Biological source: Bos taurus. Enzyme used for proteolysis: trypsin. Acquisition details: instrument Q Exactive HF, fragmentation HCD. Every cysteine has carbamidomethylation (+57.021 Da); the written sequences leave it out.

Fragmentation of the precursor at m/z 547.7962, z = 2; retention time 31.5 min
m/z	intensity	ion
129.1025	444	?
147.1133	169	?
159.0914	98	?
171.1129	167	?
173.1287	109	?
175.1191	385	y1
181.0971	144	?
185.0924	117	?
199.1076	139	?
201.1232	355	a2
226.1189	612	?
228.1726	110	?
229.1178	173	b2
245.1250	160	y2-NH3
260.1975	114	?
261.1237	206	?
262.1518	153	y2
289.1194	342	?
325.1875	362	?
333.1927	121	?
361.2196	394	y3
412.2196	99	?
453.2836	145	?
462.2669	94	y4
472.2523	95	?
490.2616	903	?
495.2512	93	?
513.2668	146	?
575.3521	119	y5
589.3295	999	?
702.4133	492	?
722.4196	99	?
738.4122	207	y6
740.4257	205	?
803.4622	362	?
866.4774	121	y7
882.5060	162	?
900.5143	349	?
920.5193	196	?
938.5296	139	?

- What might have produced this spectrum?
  {"DLQYITVSR": "99%"}

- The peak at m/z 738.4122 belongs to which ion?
  Identity of m/z 738.4122: y6 - the last 6 residues (YITVSR), charge 1+.

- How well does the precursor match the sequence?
  The m/z calculates to 547.7957, so the error is +1.0 ppm.

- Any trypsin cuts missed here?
  No site was missed.

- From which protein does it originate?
  Afadin (AFDN, A0A3Q1M9W3), residues 1456 to 1464.